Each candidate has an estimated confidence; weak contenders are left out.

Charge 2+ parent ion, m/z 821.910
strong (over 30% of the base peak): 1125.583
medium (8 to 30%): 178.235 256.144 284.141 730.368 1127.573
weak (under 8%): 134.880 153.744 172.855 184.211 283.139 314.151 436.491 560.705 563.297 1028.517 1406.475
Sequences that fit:
1. FSPWPGGALPAGWGSR: about even, 60%
2. other: about even, 40%
Peak labels: 256.144 = internal PW-CO | 283.139 = internal PGGA | 284.141 = internal PW | 314.151 = b3-H2O | 563.297 = y12++ | 730.368 = y7 | 1028.517 = y11 | 1125.583 = y12

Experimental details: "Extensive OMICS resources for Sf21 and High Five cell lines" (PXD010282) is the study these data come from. Species listed for the study: Spodoptera frugiperda and Trichoplusia ni. Experimental condition: strain: High Five; material: cells; extract: tryptic peptides, high pH reversed-phase prefractionated; method: MaxQuant Andromeda peak list, HCD FTMS. Digestion: trypsin. Note that fragments of known charge are reported as if singly charged.